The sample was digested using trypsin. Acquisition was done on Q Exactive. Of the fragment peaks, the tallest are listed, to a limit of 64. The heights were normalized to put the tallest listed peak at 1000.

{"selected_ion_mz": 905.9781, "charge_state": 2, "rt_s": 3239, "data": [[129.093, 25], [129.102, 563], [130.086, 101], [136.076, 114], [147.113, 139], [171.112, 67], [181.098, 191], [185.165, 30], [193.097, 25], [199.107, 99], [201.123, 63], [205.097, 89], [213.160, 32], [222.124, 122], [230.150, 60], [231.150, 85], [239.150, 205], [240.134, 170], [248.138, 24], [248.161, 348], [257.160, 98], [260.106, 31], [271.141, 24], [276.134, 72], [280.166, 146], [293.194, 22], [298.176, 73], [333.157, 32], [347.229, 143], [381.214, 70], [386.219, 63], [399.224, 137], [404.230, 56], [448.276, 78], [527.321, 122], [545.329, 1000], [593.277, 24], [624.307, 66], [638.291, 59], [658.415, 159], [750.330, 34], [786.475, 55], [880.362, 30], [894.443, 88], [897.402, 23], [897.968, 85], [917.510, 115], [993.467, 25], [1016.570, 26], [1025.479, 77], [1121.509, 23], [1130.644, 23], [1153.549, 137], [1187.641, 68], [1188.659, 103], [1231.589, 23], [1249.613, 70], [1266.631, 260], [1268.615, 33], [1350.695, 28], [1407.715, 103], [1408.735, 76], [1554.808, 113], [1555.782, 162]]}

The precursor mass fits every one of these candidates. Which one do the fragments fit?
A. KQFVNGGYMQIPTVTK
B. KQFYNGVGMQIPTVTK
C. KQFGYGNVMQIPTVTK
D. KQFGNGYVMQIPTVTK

Candidate C: KQFGYGNVMQIPTVTK. Matched b and y fragment ions: 16 for A, 17 for B, 21 for C and 18 for D.

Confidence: 0.99
Peaks accounted for: 129.102 y1-H2O, 130.086 y1-NH3, 136.076 imm(Y), 147.113 y1, 171.112 internal PT-CO, 181.098 internal PT-H2O, 199.107 internal PT, 201.123 internal TV, 205.097 internal FG, 230.150 y2-H2O, 239.150 b2-H2O, 240.134 b2-NH3, 248.138 internal QF-CO, 248.161 y2, 257.160 b2, 260.106 internal MQ, 271.141 internal GNV, 276.134 internal QF, 280.166 internal PTV-H2O, 298.176 internal PTV, 333.157 internal QFG, 347.229 y3, 386.219 b3-H2O, 399.224 internal PTVT, 404.230 b3, 448.276 y4, 527.321 y5-H2O, 545.329 y5, 624.307 b5, 658.415 y6, 786.475 y7, 894.443 b8, 917.510 y8, 1016.570 y9, 1025.479 b9, 1130.644 y10, 1153.549 b10, 1187.641 y11, 1249.613 b11-NH3, 1266.631 b11, 1350.695 y12, 1407.715 y13, 1408.735 y13+i, 1554.808 y14